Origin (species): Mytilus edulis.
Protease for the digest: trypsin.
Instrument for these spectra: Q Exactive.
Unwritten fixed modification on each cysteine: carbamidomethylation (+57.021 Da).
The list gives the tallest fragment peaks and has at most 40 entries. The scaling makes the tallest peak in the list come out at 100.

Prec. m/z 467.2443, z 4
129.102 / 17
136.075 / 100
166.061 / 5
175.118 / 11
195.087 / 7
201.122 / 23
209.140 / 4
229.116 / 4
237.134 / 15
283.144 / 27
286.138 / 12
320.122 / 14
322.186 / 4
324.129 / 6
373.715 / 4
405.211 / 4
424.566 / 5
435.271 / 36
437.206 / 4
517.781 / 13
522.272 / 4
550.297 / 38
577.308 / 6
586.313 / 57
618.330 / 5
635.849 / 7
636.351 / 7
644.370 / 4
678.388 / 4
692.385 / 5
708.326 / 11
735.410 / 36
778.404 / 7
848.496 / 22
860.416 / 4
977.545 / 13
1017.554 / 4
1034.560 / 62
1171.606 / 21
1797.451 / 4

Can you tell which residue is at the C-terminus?
R (arginine).

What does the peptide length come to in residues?
Its length is 16 residues.

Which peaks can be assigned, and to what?
175.12: y(1)
322.19: y(2)
435.27: y(3)
550.30: y(4)
678.39: y(5)
735.41: y(6)
848.50: y(7)
977.55: y(8)
1034.56: y(9)
517.78: y(9)^2
1171.61: y(10)
586.31: y(10)^2
635.85: y(11)^2
692.39: y(12)^2
778.40: y(14)^2
1017.55: y(9)-NH3
577.31: y(10)-H2O^2
283.14: a(2)
195.09: int(HG)
201.12: int(DI-CO)
209.14: int(VH-CO)
229.12: int(DI)
237.13: int(VH)
286.14: int(GDI)
320.12: int(FGD)
324.13: int(HGE)
136.08: Imm-Y
636.35: y(11)^2 iso1

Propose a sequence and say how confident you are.
YFGDIVHGELGKDLFR, firm, 99%

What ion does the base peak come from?
m/z 136.075 represents Imm-Y, namely the immonium ion of tyrosine.

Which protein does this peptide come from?
Cytochrome c oxidase subunit 2 (COII, Q00227), residues 8 to 23; the same sequence is also encoded elsewhere (other genes: 1).

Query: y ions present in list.
y1, y2, y3, y4, y5, y6, y7, y8, y9, y10, y11, y12 and y14.

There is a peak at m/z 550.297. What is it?
The ion observed at m/z 550.297 is y(4). It represents the last 4 residues (DLFR), charge 1+.